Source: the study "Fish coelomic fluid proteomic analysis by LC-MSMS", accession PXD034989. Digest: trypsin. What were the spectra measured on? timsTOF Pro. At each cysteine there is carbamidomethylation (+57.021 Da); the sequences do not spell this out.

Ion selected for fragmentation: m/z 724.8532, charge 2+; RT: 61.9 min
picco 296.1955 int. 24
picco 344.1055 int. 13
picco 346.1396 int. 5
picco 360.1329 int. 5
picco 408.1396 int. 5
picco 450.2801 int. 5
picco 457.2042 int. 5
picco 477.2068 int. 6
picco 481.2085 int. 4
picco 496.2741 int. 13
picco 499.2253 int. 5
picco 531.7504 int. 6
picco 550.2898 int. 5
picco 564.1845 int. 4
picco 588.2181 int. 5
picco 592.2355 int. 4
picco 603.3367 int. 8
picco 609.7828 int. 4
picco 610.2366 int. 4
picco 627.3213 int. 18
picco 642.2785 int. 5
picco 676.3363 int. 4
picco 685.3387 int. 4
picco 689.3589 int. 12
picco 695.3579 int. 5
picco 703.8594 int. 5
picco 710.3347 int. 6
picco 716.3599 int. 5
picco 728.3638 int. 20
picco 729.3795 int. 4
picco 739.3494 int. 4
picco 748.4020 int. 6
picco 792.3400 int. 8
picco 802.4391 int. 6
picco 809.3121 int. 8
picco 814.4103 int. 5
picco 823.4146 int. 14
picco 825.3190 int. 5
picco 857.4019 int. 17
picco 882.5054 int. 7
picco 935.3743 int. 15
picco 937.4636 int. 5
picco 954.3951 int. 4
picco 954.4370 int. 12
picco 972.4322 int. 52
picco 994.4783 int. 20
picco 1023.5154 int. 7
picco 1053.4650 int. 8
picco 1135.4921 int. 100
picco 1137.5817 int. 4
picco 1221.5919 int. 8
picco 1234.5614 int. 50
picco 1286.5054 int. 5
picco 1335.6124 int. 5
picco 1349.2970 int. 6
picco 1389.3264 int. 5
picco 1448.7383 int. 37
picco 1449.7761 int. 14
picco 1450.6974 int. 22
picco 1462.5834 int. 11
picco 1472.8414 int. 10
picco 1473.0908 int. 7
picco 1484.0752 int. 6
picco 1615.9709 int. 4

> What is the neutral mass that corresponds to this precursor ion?
1447.692 Da, the result of (m/z minus 1.00728) times 2.

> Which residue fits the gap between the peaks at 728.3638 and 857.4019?
Between the peaks lies a gap of 129.0381, matching glutamate (E), for which the residue mass is 129.0426.

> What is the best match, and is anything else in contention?
LTVYDETMTTFK
Conf.: confident, 99%

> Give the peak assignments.
296.20 is b3-H2O; 408.14 is int(YDE); 481.21 is int(MTTF); 496.27 is y4; 627.32 is y5; 728.36 is y6; 857.40 is y7; 972.43 is y8; 1135.49 is y9; 1234.56 is y10; 1335.61 is y11

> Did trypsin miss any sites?
Zero.

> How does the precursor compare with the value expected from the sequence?
Compared with the calculated m/z (724.8525), the error amounts to +0.9 ppm.

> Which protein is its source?
Collagen alpha-1(XII) chain (A0A8C7QTA8, Oncorhynchus mykiss), residues 1467 to 1478 (other genes whose proteins hold it: 8).

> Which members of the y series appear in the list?
y4, y5, y6, y7, y8, y9, y10 and y11.